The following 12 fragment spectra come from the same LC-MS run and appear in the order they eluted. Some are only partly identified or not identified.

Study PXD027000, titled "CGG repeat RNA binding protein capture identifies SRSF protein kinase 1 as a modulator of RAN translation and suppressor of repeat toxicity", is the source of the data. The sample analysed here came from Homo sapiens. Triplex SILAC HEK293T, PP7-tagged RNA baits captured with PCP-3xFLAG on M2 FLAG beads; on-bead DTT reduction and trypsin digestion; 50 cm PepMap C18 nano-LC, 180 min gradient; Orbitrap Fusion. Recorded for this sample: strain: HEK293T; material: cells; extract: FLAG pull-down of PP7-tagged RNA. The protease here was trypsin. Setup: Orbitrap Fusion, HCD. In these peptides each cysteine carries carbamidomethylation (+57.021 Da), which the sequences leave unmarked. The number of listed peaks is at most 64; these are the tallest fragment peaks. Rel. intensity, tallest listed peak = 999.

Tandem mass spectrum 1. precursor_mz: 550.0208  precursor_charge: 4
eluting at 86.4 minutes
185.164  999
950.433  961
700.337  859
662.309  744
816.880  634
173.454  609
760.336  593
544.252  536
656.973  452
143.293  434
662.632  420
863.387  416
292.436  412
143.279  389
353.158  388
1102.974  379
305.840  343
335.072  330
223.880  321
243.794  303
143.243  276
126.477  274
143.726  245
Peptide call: VLTNHIHTGHHSSMFWMR[Label:13C(6)]
Match confidence: 85%
Measured neutral mass: 2196.054 Da
Peak labels: 863.387 y6, 950.433 y7, 544.252 y8++, 760.336 y12++, 816.880 y13++, 662.309 y16+++, 185.164 a2, 353.158 int(TNH)

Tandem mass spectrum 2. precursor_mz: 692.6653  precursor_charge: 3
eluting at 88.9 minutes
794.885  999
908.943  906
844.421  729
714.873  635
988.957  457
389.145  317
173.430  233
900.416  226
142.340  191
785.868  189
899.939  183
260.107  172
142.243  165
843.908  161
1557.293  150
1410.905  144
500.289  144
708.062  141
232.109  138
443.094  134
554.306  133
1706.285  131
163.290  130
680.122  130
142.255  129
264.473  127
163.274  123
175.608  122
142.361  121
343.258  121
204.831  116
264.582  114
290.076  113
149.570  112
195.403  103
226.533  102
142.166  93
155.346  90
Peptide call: VCEVCSAYLGLHDNDR[Label:13C(6)]R[Label:13C(6)]
Match confidence: 90%
Measured neutral mass: 2074.974 Da
Peak labels: 343.258 y2, 554.306 y9++, 714.873 y12++, 794.885 y13++, 844.421 y14++, 908.943 y15++, 988.957 y16++, 260.107 b2, 389.145 b3, 899.939 y15-H2O++, 900.416 y15-NH3++, 232.109 a2

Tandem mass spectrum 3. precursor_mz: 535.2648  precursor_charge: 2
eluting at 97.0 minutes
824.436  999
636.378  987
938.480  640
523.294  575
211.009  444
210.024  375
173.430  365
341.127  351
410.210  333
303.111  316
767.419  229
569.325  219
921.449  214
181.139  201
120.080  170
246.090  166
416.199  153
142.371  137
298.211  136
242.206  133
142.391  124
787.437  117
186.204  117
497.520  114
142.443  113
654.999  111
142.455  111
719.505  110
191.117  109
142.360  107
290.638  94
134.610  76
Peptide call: MNGMLLNDR[Label:13C(6)]
Match confidence: 99%
Measured neutral mass: 1068.515 Da
Peak labels: 181.139 y1, 410.210 y3, 523.294 y4, 636.378 y5, 767.419 y6, 824.436 y7, 938.480 y8, 246.090 b2, 303.111 b3, 921.449 y8-NH3, 416.199 int(NGML)

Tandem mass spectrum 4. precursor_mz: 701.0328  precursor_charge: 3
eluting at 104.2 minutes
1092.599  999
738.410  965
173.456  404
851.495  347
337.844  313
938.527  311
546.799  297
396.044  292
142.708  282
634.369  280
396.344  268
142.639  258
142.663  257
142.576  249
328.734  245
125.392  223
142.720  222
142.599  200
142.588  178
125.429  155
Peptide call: SK[Label:2H(4)]DSLVQSCPGSLSLCAGVK[Label:2H(4)]
Match confidence: 90%
Measured neutral mass: 2100.077 Da
Peak labels: 738.410 y7, 851.495 y8, 938.527 y9, 1092.599 y11, 546.799 y11++, 634.369 b6

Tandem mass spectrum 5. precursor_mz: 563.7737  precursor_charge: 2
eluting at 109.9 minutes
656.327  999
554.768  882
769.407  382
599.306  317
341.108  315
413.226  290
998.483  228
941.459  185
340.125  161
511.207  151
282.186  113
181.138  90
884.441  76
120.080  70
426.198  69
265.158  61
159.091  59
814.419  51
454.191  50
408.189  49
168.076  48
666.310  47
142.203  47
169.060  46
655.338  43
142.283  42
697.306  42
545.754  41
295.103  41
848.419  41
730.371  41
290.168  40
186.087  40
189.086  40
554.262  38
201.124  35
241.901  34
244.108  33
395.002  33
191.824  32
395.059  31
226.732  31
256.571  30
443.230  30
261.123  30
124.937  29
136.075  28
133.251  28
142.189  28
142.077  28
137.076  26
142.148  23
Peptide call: QGGDLGWMTR[Label:13C(6)]
Match confidence: 99%
Measured neutral mass: 1125.533 Da
Peak labels: 181.138 y1, 282.186 y2, 413.226 y3, 599.306 y4, 656.327 y5, 769.407 y6, 884.441 y7, 941.459 y8, 998.483 y9, 186.087 b2, 265.158 y2-NH3, 168.076 b2-H2O, 169.060 b2-NH3, 340.125 b4-H2O, 341.108 b4-NH3, 454.191 b5-NH3, 511.207 b6-NH3, 554.768 precursor-H2O++, 244.108 int(GW), 159.091 immonium W

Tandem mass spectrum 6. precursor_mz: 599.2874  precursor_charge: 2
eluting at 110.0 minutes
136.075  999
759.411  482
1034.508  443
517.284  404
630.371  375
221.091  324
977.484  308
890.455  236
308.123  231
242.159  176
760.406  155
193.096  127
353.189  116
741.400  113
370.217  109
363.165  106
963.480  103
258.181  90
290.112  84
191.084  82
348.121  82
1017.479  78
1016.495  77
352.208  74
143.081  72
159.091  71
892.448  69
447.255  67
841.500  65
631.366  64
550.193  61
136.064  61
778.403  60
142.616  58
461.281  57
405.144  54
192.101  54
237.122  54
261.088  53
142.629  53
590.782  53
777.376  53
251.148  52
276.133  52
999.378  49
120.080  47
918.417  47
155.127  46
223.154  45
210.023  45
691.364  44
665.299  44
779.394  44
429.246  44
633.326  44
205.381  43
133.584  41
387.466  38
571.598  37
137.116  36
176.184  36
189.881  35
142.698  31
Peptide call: YGSMEIFQSK[Label:13C(6)15N(2)]
Match confidence: 99%
Measured neutral mass: 1196.560 Da
Peak labels: 155.127 y1, 242.159 y2, 370.217 y3, 517.284 y4, 630.371 y5, 759.411 y6, 890.455 y7, 977.484 y8, 1034.508 y9, 221.091 b2, 308.123 b3, 137.116 y1-H2O, 352.208 y3-H2O, 353.189 y3-NH3, 741.400 y6-H2O, 1016.495 y9-H2O, 1017.479 y9-NH3, 290.112 b3-H2O, 550.193 b5-H2O, 193.096 a2, 590.782 precursor-NH3++, 261.088 int(ME), 276.133 int(FQ), 348.121 int(SME), 363.165 int(FQS), 405.144 int(GSME), 120.080 immonium F, 136.075 immonium Y

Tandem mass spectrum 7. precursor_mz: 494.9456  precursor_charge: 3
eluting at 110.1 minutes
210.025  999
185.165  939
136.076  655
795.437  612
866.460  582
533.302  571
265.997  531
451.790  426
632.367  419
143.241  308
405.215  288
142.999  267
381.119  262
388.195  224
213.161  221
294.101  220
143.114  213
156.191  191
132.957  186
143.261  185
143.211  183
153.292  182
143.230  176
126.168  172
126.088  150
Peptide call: VIQYLAYVASSHK[Label:2H(4)]
Match confidence: 90%
Measured neutral mass: 1481.815 Da
Peak labels: 533.302 y5, 632.367 y6, 795.437 y7, 866.460 y8, 213.161 b2, 185.165 a2, 405.215 int(IQY), 136.076 immonium Y

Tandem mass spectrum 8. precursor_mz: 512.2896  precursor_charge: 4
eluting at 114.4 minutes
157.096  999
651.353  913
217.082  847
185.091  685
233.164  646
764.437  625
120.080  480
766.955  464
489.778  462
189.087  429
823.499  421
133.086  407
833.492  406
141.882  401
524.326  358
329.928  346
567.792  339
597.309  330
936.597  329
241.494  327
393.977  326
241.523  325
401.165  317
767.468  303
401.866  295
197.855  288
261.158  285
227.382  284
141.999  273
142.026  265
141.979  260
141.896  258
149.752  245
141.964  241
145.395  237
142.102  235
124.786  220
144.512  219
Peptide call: SPSELFAQHIVTIVHHVK[Label:2H(4)]
Match confidence: 70%
Measured neutral mass: 2045.129 Da
Peak labels: 524.326 y4, 936.597 y8, 766.955 y13++, 823.499 y14++, 185.091 b2, 401.165 b4, 157.096 a2, 120.080 immonium F

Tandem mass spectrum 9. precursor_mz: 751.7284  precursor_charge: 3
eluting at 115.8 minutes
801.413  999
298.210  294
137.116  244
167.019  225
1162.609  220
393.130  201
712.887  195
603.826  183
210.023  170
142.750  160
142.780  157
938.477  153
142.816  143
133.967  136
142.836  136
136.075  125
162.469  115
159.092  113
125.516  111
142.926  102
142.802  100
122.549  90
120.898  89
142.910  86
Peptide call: K[Label:13C(6)15N(2)]INETFVDK[Label:13C(6)15N(2)]DFVPYQDIR[Label:13C(6)15N(4)]
Match confidence: 60%
Measured neutral mass: 2252.163 Da
Peak labels: 298.210 y2, 801.413 y6, 603.826 b10++, 938.477 b8-NH3, 136.075 immonium Y

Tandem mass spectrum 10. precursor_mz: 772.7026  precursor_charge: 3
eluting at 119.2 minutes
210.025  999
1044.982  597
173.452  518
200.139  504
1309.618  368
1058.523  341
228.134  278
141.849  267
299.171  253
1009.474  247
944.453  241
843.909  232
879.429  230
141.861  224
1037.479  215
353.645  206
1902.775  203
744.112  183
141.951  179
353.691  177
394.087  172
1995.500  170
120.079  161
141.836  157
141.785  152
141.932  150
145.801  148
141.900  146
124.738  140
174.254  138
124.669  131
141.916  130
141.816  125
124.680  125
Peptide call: NLAMEATYINHNFSQQCLR[Label:13C(6)]
Match confidence: 90%
Measured neutral mass: 2315.086 Da
Peak labels: 944.453 y7, 1058.523 y8, 1309.618 y10, 843.909 y13++, 879.429 y14++, 1009.474 y16++, 1044.982 y17++, 228.134 b2, 299.171 b3, 200.139 a2, 120.079 immonium F

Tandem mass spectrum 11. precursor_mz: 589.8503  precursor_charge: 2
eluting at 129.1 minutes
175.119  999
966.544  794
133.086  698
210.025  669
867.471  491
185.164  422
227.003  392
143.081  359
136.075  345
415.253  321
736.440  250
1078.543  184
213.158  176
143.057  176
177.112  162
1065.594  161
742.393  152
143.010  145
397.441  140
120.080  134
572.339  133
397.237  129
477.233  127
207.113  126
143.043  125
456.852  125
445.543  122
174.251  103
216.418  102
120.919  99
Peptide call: IVVMNNLLPR[Label:13C(6)15N(4)]
Match confidence: 80%
Measured neutral mass: 1177.686 Da
Peak labels: 736.440 y6, 867.471 y7, 966.544 y8, 1065.594 y9, 213.158 b2, 185.164 a2

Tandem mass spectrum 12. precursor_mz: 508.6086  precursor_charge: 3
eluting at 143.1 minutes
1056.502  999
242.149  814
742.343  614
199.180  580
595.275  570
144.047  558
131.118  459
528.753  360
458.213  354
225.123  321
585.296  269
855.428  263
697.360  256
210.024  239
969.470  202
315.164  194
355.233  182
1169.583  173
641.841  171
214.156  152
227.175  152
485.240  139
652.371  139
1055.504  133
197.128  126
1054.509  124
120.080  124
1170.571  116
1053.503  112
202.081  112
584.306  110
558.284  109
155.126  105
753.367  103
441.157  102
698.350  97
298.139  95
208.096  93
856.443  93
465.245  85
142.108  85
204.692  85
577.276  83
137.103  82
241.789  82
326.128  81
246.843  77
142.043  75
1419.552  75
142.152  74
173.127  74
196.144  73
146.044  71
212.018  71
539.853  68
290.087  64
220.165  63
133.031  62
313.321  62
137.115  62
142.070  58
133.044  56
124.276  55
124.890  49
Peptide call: LQLLSNLFHGMDK[Label:13C(6)15N(2)]
Match confidence: 99%
Measured neutral mass: 1522.804 Da
Peak labels: 155.126 y1, 458.213 y4, 595.275 y5, 298.139 y5++, 742.343 y6, 855.428 y7, 969.470 y8, 485.240 y8++, 1056.502 y9, 528.753 y9++, 1169.583 y10, 585.296 y10++, 641.841 y11++, 242.149 b2, 355.233 b3, 137.115 y1-H2O, 697.360 y12-NH3++, 225.123 b2-NH3, 652.371 b6-NH3, 214.156 a2, 199.180 int(LL-CO), 202.081 int(SN), 227.175 int(LL), 315.164 int(LSN), 326.128 int(HGM), 441.157 int(HGMD), 120.080 immonium F